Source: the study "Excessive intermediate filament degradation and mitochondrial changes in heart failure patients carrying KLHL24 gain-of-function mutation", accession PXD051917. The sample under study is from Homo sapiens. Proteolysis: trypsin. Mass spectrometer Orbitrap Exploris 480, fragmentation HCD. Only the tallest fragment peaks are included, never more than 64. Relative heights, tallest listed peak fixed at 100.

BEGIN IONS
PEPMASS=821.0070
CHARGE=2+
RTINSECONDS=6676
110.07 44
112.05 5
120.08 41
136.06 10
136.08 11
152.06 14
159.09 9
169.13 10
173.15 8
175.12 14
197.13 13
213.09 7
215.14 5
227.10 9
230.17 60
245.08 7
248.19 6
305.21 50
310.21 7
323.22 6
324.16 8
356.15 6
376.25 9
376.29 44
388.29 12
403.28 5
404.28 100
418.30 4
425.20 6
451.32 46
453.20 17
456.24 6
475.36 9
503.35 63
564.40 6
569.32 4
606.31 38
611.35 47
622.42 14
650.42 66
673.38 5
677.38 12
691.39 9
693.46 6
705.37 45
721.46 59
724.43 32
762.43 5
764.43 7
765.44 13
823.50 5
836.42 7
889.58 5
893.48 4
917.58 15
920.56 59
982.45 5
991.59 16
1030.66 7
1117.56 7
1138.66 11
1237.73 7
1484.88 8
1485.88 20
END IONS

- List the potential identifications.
  [TMTpro]-VVFAPVIC[Carbamidomethyl]K[TMTpro] (prob. 0.99)

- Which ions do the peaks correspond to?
  b1+ (404.28), b3+ (650.42), b2+ (503.35), b4+ (721.46), y5+ (920.56), cleaved tag (305.21), y2+ (611.35), y1+ (451.32), a1+ (376.29), imm F (120.08), y3+ (724.43), y6+ (991.59), b6+ (917.58), a3+ (622.42), int PV (197.13), y7+ (1138.66), int PV-CO (169.13), a2+ (475.36), y8+ (1237.73), b7+ (1030.66), int PVI (310.21), a4+ (693.46), y4+ (823.50), a6+ (889.58)

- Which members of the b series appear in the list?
  b1, b2, b3, b4, b6 and b7.

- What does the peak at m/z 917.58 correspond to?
  The peak at m/z 917.58 belongs to b6+, i.e. the first 6 residues (VVFAPV), charge 1+.

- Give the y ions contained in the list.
  y1, y2, y3, y4, y5, y6, y7 and y8.